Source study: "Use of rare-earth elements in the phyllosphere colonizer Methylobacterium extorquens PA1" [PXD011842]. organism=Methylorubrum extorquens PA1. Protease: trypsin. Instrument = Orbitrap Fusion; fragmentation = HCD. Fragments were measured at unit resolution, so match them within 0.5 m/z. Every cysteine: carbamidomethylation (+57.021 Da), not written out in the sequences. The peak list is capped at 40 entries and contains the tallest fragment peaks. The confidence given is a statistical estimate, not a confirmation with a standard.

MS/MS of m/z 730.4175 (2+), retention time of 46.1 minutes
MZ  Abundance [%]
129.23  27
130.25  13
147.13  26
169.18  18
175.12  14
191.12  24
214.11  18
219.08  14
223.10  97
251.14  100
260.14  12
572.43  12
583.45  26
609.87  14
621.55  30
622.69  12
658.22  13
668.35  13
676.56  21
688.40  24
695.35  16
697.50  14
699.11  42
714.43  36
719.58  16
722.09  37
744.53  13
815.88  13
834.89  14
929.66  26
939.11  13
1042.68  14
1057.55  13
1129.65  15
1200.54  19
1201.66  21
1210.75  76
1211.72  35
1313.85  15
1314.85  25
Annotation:
- 129.23: y1-H2O
- 147.13: y1
- 191.12: a2
- 219.08: b2
- 260.14: y2
- 621.55: y11++
- 658.22: y6
- 1057.55: y9
- 1200.54: b11
- 1313.85: b12
Candidate peptides:
1) AFIAENRPTSLLK (99%)
Modified residues: none
Chemical formula: C66H110N18O19
Share of listed intensity explained: 19%
Bonds covered: 5 of 12
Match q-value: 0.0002
Measured neutral mass: 1458.820 Da
Residues whose order the peaks leave open: A1-F2, I3-A4, E5-R7, P8-L11